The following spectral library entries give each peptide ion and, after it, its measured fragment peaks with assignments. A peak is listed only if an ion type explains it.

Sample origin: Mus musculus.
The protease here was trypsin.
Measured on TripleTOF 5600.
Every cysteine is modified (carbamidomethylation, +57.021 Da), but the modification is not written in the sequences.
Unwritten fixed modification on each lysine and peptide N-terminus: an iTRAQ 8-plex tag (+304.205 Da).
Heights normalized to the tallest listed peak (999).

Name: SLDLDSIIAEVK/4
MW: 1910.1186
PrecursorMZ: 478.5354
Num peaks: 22
173.091 91 AE-CO internal
173.128 161 SI-CO internal
183.111 122 SI-H2O internal
185.129 131 IA internal
201.085 137 AE internal
201.123 380 SI internal
229.117 222 LD internal
298.142 267 LDS-H2O internal
316.150 125 LDS internal
392.242 514 b1
451.316 999 y1
505.330 185 b2
550.388 327 y2
620.352 993 b3
679.436 94 y3
733.441 125 b4
750.466 246 y4
848.466 322 b5
917.494 316 b6-H2O
935.495 306 b6
1030.562 94 b7-H2O
1048.603 103 b7
Confidence in the match: confident

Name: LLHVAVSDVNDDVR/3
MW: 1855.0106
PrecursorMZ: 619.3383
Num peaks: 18
110.072 893 immonium H
158.095 63 y1-NH3
175.120 192 y1
274.187 554 y2
389.213 101 y3
390.297 116 a1
418.292 778 b1
419.771 87 b5(2+)
503.375 143 a2
531.374 999 b2
640.440 72 a3
668.437 149 b3
717.346 167 y6
767.500 107 b4
832.372 81 y7
919.403 169 y8
1018.497 63 y9
1089.521 317 y10
Confidence in the match: confident